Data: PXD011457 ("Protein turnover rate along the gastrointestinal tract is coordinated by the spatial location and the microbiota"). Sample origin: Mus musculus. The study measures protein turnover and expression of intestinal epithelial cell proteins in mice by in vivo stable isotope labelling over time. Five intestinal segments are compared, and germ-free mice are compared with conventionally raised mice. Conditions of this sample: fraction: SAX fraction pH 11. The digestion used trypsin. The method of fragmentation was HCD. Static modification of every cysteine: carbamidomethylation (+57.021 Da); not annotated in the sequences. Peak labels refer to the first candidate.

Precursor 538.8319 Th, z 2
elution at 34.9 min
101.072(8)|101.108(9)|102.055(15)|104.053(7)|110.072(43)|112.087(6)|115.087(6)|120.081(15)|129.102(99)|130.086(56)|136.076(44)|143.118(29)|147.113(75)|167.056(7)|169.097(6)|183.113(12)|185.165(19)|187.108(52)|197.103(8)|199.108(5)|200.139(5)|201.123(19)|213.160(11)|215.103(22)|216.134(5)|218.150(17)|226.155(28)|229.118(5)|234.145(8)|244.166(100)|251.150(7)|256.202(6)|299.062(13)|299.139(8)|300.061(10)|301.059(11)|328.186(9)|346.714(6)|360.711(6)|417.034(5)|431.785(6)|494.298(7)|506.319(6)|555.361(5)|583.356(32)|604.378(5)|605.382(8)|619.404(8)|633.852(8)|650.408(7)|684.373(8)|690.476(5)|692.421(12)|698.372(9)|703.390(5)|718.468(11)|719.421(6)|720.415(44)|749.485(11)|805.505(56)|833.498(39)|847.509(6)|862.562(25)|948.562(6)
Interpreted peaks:
  147.11 y_1 +K
  244.17 y_2 +P
  650.41 y_5 +RHL
  749.49 y_6 +V
  862.56 y_7 +L
  431.79 y_7++
  215.10 b_2 +DV
  328.19 b_3 +L
  583.36 b_5 +VR
  720.42 b_6 +H
  360.71 b_6++
  833.50 b_7 +L
  129.10 y_1-H2O
  130.09 y_1-NH3
  226.16 y_2-H2O
  703.39 b_6-NH3
  187.11 a_2
  555.36 a_5
  692.42 a_6
  805.51 a_7
  185.17 VL-CO internal
  213.16 VL internal
  251.15 HL internal
  506.32 LVRH internal
  101.11 imm K
  110.07 imm H
  112.09 imm R-NH3
Potential peptides:
* DVLVRHLPK [99%]
Modifications: none | Molecular formula: C49H85N15O12 | Theoretical neutral mass: 1075.6502 Da | Mass error: -0.9 ppm | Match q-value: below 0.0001 | Observed mass: 1075.649 Da | Order not shown by the fragments: D1-V2